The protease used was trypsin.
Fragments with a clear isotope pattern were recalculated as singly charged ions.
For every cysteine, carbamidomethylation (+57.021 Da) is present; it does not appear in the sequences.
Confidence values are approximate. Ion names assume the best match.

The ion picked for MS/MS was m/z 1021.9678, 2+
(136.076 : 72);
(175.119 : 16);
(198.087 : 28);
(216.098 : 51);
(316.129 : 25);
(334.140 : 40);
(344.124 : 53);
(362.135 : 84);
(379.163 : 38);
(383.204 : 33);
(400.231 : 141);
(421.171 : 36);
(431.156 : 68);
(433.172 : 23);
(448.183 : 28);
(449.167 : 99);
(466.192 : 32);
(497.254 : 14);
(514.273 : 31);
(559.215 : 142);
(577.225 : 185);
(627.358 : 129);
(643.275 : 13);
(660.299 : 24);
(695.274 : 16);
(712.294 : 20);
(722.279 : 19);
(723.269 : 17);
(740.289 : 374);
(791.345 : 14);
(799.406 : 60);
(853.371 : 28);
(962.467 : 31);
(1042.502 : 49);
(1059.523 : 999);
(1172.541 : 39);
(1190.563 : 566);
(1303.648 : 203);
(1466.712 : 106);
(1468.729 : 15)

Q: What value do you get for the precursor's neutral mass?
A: Evaluating 2 × (m/z − 1.00728) gives 2041.921 Da.

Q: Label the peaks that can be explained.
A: {"immonium Y": 136.08, "y1": 175.12, "int. SQ-18": 198.09, "int. SQ": 216.10, "a3": 334.14, "b3-18": 344.12, "b3": 362.14, "int. YSQ": 379.16, "y4-17": 383.20, "y4": 400.23, "a4": 421.17, "b4-18": 431.16, "int. PYGD": 433.17, "b4": 449.17, "int. SYSQ": 466.19, "y5": 514.27, "b5-18": 559.22, "b5": 577.23, "y6": 627.36, "int. PYGDLN": 660.30, "a6": 712.29, "b6-18": 722.28, "b6-17": 723.27, "b6": 740.29, "y8": 799.41, "b7": 853.37, "y9": 962.47, "y10-17": 1042.50, "y10": 1059.52, "y11": 1190.56, "y12": 1303.65, "y13": 1466.71}

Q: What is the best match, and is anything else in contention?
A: [Gln->pyro-Glu]-QSYSQYIMPYGDLNPGAR
Chance of being right: 99%